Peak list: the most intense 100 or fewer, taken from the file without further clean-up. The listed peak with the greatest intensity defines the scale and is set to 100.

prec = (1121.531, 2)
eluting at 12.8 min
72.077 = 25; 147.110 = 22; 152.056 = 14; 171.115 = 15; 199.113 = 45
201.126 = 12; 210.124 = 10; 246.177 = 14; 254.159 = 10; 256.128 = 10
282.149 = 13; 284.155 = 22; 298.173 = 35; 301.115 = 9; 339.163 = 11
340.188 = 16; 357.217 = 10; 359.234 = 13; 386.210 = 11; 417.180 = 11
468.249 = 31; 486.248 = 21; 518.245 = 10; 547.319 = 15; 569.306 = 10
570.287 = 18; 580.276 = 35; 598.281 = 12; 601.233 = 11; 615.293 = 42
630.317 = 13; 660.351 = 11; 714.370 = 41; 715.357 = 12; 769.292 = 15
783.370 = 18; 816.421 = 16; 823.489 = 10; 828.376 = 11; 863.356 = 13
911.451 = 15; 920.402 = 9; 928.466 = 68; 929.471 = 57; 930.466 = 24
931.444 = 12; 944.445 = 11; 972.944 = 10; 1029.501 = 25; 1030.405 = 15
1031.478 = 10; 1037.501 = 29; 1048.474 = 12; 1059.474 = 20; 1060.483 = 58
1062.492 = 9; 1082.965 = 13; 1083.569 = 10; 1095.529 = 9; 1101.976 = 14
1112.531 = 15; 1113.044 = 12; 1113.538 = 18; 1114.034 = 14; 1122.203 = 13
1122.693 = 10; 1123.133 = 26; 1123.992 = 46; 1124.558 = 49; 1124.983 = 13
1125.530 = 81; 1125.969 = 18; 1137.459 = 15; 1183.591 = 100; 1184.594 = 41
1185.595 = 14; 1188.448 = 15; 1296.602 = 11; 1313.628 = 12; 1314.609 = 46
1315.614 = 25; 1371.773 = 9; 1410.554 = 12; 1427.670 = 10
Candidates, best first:
* TPVSTEVTDEPGTPGNEGDIVK [65%]
* TPVSTEVTDEPGTPGNEGDLVK [30%]
The sequence fits with Ile and with Leu.
Observed mass: 2241.047 Da
Peak assignments for the first candidate: 147.110: y1, 171.115: a2, 246.177: y2, 256.128: internal PGT, 298.173: b3, 468.249: b5-H2O, 486.248: b5, 615.293: b6, 660.351: y6, 714.370: b7, 911.451: y9-NH3, 928.466: y9, 929.471: y9 M+1, 972.944: y19^2+, 1029.501: y10, 1031.478: a10, 1059.474: b10, 1062.492: y21-NH3^2+, 1112.531: precursor-H2O^2+, 1183.591: y12, 1184.594: y12 M+1, 1185.595: y12 M+2, 1296.602: b13-H2O, 1314.609: b13, 1315.614: b13 M+1, 1427.670: y14

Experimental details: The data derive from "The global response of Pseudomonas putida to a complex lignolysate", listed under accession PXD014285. The analysed material came from Pseudomonas putida KT2440. Pseudomonas putida KT2440 was grown on a lignin-derived liquor from sorghum biomass (BCD liquor) and on a model aromatic compound to compare global protein responses. Proteomics of cell pellets was compared across culture conditions and growth times. Sample conditions: strain: KT2440; material: cell pellet; time: 10 hours. The protease here was trypsin. The mass spectrometer was 6550 iFunnel Q-TOF LC/MS.